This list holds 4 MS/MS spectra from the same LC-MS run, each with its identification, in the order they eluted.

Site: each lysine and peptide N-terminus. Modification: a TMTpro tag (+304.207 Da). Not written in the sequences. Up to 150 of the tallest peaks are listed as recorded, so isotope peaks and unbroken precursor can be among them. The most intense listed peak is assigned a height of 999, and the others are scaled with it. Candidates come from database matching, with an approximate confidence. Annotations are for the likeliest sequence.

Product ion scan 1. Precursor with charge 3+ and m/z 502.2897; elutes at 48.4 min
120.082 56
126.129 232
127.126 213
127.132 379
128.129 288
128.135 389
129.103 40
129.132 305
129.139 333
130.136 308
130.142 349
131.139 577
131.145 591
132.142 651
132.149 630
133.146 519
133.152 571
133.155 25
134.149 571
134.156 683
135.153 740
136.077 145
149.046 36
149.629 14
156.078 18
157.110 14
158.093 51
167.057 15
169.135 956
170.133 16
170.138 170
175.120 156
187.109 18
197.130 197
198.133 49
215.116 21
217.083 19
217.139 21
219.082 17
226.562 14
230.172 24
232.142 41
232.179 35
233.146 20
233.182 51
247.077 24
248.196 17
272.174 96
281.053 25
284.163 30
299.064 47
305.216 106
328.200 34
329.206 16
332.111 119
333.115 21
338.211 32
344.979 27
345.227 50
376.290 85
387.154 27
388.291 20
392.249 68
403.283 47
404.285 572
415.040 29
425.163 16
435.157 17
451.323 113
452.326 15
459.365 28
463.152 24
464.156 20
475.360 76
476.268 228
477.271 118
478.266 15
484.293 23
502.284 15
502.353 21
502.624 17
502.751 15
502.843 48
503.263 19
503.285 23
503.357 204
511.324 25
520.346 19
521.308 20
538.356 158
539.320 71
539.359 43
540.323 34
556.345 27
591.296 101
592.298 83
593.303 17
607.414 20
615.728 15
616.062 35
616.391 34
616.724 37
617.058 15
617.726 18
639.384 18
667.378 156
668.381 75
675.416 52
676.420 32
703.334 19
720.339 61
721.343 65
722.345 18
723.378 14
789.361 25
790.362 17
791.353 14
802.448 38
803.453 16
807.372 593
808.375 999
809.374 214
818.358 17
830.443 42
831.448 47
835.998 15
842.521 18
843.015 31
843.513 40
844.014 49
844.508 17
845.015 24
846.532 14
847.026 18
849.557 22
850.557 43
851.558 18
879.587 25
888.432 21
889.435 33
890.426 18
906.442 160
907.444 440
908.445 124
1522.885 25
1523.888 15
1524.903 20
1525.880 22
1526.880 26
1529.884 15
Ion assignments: y1 = 451.323, y2 = 538.356, y3 = 675.416, y3++ = 338.211, b1 = 392.249, b2 = 539.320, b3 = 667.378, b4 = 830.443, y2-H2O = 520.346, b2-H2O = 521.308, a2 = 511.324, a3 = 639.384, a4 = 802.448, imm(F) = 120.082, imm(Y) = 136.077, intact tag = 305.216, reporter ion = 126.129, reporter ion = 127.126, reporter ion = 127.132, reporter ion = 128.129, reporter ion = 128.135, reporter ion = 129.132, reporter ion = 129.139, reporter ion = 130.136, reporter ion = 130.142, reporter ion = 131.139, reporter ion = 131.145, reporter ion = 132.142, reporter ion = 132.149, reporter ion = 133.146, reporter ion = 133.152, reporter ion = 133.155, reporter ion = 134.149, reporter ion = 134.156, reporter ion = 135.153, y1 isotope = 452.326, y2 isotope = 539.359, b2 isotope = 540.323, b3 isotope = 668.381, y3 isotope = 676.420, a4 isotope = 803.453
Peptide candidates:
- SFQYHSK (probable, 90%)
Precursor mass error: +9.4 ppm; Share of listed intensity explained: 55%; Protein: Plasminogen (Plg, P20918); Taxon: Mus musculus; Residues whose order the peaks leave open: none

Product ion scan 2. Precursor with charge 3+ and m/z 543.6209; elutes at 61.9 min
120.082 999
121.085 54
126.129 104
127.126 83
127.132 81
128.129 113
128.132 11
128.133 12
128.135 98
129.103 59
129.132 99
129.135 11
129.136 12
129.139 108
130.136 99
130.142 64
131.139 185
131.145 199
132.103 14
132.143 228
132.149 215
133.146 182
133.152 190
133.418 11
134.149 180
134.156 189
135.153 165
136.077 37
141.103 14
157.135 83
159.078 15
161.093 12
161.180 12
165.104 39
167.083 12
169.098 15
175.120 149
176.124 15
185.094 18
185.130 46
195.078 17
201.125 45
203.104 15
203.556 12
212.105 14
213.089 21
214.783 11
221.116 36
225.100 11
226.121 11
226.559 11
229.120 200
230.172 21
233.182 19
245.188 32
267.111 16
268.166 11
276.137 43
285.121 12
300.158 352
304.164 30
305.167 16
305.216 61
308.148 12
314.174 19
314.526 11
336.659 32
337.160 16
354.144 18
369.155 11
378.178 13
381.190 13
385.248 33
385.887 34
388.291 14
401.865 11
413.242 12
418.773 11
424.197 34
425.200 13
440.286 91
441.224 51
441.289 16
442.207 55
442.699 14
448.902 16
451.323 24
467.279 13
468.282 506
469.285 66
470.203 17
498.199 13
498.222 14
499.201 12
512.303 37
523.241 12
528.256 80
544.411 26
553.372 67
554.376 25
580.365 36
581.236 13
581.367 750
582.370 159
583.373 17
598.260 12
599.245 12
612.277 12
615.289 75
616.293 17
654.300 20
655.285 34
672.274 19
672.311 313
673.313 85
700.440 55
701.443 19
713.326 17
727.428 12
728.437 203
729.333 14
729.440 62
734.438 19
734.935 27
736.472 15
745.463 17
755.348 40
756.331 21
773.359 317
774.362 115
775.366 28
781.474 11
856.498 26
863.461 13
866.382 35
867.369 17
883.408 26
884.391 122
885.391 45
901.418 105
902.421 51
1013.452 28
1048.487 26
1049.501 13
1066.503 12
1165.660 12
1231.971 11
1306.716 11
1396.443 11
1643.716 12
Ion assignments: y1 = 175.120, y2 = 304.164, y3 = 441.224, y3++ = 221.116, y4 = 528.256, y5 = 615.289, y5++ = 308.148, y6 = 672.311, y6++ = 336.659, y7 = 773.359, y8 = 901.418, y9 = 1048.487, b1 = 468.282, b2 = 581.367, b3 = 728.437, b4 = 856.498, y3-NH3 = 424.197, y5-NH3 = 598.260, y6-H2O = 654.300, y6-NH3 = 655.285, y7-H2O = 755.348, y7-NH3 = 756.331, y7-H2O++ = 378.178, y8-H2O = 883.408, y8-NH3 = 884.391, y8-H2O++ = 442.207, y8-NH3++ = 442.699, a1 = 440.286, a2 = 553.372, a3 = 700.440, internal TG = 159.078, internal SH = 225.100, internal HE = 267.111, internal FQ = 276.137, internal SHE = 354.144, internal GSSH = 369.155, imm(F) = 120.082, imm(Y) = 136.077, intact tag = 305.216, reporter ion = 126.129, reporter ion = 127.126, reporter ion = 127.132, reporter ion = 128.129, reporter ion = 128.132, reporter ion = 128.133, reporter ion = 128.135, reporter ion = 129.132, reporter ion = 129.135, reporter ion = 129.136, reporter ion = 129.139, reporter ion = 130.136, reporter ion = 130.142, reporter ion = 131.139, reporter ion = 131.145, reporter ion = 132.143, reporter ion = 132.149, reporter ion = 133.146, reporter ion = 133.152, reporter ion = 134.149, reporter ion = 134.156, reporter ion = 135.153, imm(F) isotope = 121.085, y1 isotope = 176.124, y6++ isotope = 337.160, y3-NH3 isotope = 425.200, a1 isotope = 441.289, b1 isotope = 469.285, a2 isotope = 554.376, b2 isotope = 582.370, b2 2nd isotope = 583.373, y5 isotope = 616.293, y6 isotope = 673.313, a3 isotope = 701.443, b3 isotope = 729.440, y7 isotope = 774.362, y7 2nd isotope = 775.366, y8-NH3 isotope = 885.391, y8 isotope = 902.421
Peptide candidates:
- YLFQTGSSHER (secure, 99%)
Precursor mass error: +7.9 ppm; Share of listed intensity explained: 81%; Protein: Nesprin-1 (Syne1, Q6ZWR6); Taxon: Mus musculus; Residues whose order the peaks leave open: none

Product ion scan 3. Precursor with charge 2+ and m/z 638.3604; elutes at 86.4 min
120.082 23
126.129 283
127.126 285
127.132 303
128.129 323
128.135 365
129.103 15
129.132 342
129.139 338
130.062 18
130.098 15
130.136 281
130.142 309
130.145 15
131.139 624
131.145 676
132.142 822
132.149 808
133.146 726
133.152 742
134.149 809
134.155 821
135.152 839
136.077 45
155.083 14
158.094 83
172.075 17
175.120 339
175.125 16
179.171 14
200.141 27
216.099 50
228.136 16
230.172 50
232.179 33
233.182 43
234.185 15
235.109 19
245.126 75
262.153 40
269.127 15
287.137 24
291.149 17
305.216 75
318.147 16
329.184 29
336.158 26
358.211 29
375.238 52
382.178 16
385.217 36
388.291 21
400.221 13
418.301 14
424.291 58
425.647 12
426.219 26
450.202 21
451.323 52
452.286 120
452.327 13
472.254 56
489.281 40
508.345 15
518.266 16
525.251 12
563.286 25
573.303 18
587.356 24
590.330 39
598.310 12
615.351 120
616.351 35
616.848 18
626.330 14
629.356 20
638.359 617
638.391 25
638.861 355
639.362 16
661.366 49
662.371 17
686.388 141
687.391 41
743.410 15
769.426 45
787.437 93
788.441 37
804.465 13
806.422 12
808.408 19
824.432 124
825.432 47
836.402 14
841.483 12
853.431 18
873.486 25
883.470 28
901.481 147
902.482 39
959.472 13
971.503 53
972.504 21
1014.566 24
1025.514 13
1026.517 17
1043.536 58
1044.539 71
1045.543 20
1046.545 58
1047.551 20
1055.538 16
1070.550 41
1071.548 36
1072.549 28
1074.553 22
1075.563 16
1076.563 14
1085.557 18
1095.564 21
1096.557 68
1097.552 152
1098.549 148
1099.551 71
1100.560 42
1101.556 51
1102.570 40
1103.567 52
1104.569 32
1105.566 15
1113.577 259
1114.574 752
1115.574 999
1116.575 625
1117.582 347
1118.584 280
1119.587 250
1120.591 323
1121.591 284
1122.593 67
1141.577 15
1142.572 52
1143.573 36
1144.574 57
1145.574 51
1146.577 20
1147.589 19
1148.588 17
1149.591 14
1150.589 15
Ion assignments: y1 = 175.120, y2 = 262.153, y3 = 375.238, y4 = 489.281, y5 = 590.330, y6 = 661.366, y7 = 824.432, b1 = 452.286, b2 = 615.351, b3 = 686.388, b4 = 787.437, b5 = 901.481, b6 = 1014.566, y1-NH3 = 158.094, y2-NH3 = 245.126, y3-NH3 = 358.211, y4-NH3 = 472.254, y5-NH3 = 573.303, y7-H2O = 806.422, b4-H2O = 769.426, b5-H2O = 883.470, a1 = 424.291, a2 = 587.356, a5 = 873.486, p-H2O++ = 629.356, p++ = 638.359, internal ATN-H2O = 269.127, internal ATN = 287.137, internal YAT-H2O = 318.147, internal TNL = 329.184, internal YAT = 336.158, internal ATNL = 400.221, internal YATN = 450.202, imm(F) = 120.082, imm(Y) = 136.077, intact tag = 305.216, reporter ion = 126.129, reporter ion = 127.126, reporter ion = 127.132, reporter ion = 128.129, reporter ion = 128.135, reporter ion = 129.132, reporter ion = 129.139, reporter ion = 130.136, reporter ion = 130.142, reporter ion = 130.145, reporter ion = 131.139, reporter ion = 131.145, reporter ion = 132.142, reporter ion = 132.149, reporter ion = 133.146, reporter ion = 133.152, reporter ion = 134.149, reporter ion = 134.155, reporter ion = 135.152, b2 isotope = 616.351, p++ isotope = 638.861, p++ 2nd isotope = 639.362, y6 isotope = 662.371, b3 isotope = 687.391, b4 isotope = 788.441, y7 isotope = 825.432, b5 isotope = 902.482
Peptide candidates:
- FYATNLSR (secure, 99%)
Precursor mass error: +9.3 ppm; Share of listed intensity explained: 67%; Protein: Potassium voltage-gated channel subfamily KQT member 2 (Kcnq2, Q9Z351); Taxon: Mus musculus; Residues whose order the peaks leave open: none

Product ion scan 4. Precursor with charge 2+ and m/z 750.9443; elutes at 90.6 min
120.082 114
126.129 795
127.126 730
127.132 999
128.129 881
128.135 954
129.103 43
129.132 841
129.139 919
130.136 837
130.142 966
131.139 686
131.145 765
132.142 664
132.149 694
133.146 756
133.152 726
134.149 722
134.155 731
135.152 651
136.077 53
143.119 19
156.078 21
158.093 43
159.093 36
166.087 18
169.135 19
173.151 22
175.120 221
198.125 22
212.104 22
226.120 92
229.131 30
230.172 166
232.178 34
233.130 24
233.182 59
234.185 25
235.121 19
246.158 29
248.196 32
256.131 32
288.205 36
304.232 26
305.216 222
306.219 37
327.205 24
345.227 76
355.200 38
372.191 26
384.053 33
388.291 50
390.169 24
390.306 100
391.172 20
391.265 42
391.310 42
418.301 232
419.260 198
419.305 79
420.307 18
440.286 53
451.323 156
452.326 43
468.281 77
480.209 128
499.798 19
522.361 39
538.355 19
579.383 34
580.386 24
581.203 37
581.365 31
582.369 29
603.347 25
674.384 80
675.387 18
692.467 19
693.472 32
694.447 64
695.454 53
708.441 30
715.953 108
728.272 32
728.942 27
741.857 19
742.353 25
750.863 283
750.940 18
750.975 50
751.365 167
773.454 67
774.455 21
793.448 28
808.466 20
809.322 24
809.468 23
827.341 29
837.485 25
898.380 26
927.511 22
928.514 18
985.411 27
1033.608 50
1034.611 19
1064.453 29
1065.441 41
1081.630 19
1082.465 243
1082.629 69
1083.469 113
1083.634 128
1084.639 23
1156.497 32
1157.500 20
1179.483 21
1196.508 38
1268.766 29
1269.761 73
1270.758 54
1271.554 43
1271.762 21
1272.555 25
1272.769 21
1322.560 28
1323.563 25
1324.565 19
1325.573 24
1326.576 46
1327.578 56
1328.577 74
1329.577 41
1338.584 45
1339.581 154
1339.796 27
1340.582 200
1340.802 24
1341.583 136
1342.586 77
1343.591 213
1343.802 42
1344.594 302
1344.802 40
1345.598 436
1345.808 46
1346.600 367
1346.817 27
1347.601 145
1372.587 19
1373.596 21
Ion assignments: y1 = 451.323, y2 = 522.361, y3 = 708.441, y4 = 837.485, y6 = 1033.608, b1 = 468.281, b4 = 793.448, a1 = 440.286, p++ = 750.940, imm(Y) = 136.077, imm(W) = 159.093, intact tag = 305.216, reporter ion = 126.129, reporter ion = 127.126, reporter ion = 127.132, reporter ion = 128.129, reporter ion = 128.135, reporter ion = 129.132, reporter ion = 129.139, reporter ion = 130.136, reporter ion = 130.142, reporter ion = 131.139, reporter ion = 131.145, reporter ion = 132.142, reporter ion = 132.149, reporter ion = 133.146, reporter ion = 133.152, reporter ion = 134.149, reporter ion = 134.155, reporter ion = 135.152, intact tag isotope = 306.219, y1 isotope = 452.326, y6 isotope = 1034.611
Peptide candidates:
- YPVEWAK (probable, 90%)
Precursor mass error: +7.1 ppm; Share of listed intensity explained: 67%; Protein: Zinc finger C2HC domain-containing protein 1A (Zc2hc1a, Q8BJH1); Taxon: Mus musculus; Residues whose order the peaks leave open: P2-V3

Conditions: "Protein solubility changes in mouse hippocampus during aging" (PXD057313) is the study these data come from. Sample organism: Mus musculus. Sample details: run type: fraction series; material: hippocampus; fraction: 7. Digest: trypsin. Instrument used: Orbitrap Exploris 480. Fragmentation used: HCD.